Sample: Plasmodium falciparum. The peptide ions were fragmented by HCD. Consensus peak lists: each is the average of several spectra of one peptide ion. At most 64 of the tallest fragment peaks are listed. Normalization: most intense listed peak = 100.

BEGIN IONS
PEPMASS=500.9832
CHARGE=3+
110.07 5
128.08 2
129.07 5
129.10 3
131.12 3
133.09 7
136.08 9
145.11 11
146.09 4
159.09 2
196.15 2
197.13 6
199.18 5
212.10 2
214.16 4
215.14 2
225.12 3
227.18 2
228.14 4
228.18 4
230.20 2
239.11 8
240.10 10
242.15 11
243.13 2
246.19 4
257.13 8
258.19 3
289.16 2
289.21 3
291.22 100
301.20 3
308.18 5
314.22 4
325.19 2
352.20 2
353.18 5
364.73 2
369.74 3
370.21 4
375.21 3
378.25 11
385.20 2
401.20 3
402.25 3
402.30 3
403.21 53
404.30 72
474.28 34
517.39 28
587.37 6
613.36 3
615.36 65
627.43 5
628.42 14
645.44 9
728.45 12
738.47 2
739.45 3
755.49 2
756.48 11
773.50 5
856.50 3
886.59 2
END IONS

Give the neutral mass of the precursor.
(m/z − 1.00728) × 3 = 1499.928 Da.

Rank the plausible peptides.
(itraq4)-GSNVLIQQLLK(itraq4) (99%)

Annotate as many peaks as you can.
145.11 -> intact tag, 199.18 -> internal-LI-CO, 214.16 -> internal-IQ-CO, 227.18 -> internal-LI, 242.15 -> internal-IQ, 257.13 -> internal-QQ, 289.16 -> b2, 291.22 -> y1, 370.21 -> internal-IQQ, 375.21 -> a3, 385.20 -> b3-H2O, 403.21 -> b3, 404.30 -> y2, 517.39 -> y3, 587.37 -> a5, 615.36 -> b5, 627.43 -> y4-H2O, 628.42 -> y4-NH3, 645.44 -> y4, 728.45 -> b6, 756.48 -> y5-NH3, 773.50 -> y5, 856.50 -> b7, 886.59 -> y6

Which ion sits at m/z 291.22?
Ion y1 is the peak at m/z 291.22: the last residue (K), charge 1+.

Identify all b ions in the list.
b2, b3, b5, b6 and b7.

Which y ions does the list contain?
y1, y2, y3, y4, y5 and y6.